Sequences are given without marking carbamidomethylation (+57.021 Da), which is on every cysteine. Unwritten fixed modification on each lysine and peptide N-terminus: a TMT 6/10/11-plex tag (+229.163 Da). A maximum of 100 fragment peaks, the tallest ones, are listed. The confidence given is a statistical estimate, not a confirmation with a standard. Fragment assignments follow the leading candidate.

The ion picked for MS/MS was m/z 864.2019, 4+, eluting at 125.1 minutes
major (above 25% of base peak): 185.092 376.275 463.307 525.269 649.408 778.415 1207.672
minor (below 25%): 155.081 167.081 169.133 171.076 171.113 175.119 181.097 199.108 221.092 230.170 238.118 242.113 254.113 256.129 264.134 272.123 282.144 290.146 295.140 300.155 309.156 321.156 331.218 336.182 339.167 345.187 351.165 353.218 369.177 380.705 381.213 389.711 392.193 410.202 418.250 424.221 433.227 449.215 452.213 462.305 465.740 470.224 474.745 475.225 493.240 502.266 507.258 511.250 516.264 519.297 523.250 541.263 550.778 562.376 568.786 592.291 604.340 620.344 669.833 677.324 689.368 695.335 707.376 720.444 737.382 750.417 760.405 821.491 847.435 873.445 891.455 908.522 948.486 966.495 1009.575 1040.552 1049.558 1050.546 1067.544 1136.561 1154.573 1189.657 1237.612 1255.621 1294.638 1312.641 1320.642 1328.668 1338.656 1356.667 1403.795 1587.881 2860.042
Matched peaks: 376.275: y1 | 463.307: y2 | 562.376: y3 | 649.408: y4 | 720.444: y5 | 821.491: y6 | 908.522: y7 | 1009.575: y8 | 1207.672: y10 | 604.340: y10(2+) | 1403.795: y12 | 1587.881: y14 | 1049.558: y20(2+) | 331.218: b1 | 418.250: b2 | 519.297: b3 | 620.344: b4 | 707.376: b5 | 778.415: b6 | 966.495: b8 | 1067.544: b9 | 1154.573: b10 | 1255.621: b11 | 1356.667: b12 | 1189.657: y10-18 | 1040.552: y20-18(2+) | 689.368: b5-18 | 760.405: b6-18 | 847.435: b7-18 | 948.486: b8-18 | 1136.561: b10-18 | 1237.612: b11-18 | 1338.656: b12-18 | 750.417: a6 | 1328.668: a12 | 155.081: int PG | 167.081: int PS-18 | 171.113: int TP-28 | 181.097: int TP-18 | 185.092: int PS | 199.108: int TP | 238.118: int TPG-18 | 256.129: int TPG | 264.134: int PSP-18 | 282.144: int PSP | 300.155: int TTP | 309.156: int PGPG | 381.213: int PSPV | 410.202: int PGPGT | 511.250: int PGPGTT | 541.263: int PGTTPS | 230.170: whole tag
Ranked matches:
1) TSTTSASTTSTTPGPGTTPSPVPTTSTASVSK, probability 0.99
Modifications: only the fixed ones; Molecular formula: C139[13C]8H247N35[15N]2O57; Explained intensity: 67%; Bond coverage: 22 of 31; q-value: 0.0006; Species: Homo sapiens; Measured neutral mass: 3452.778 Da

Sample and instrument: Species sampled: Homo sapiens. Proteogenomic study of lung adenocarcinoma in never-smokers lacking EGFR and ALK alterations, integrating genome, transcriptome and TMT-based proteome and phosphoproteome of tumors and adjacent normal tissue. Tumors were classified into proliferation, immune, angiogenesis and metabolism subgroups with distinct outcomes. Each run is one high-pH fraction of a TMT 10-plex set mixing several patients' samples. Conditions of this sample: material: lung tissue; clinical group: never-smoker lung adenocarcinoma without EGFR or ALK alteration; extract: tryptic peptides, high-pH reversed-phase fraction, global proteome; fraction: 15. The proteins were cleaved with trypsin. Mass spectrometer: Q Exactive. Fragmentation method: HCD.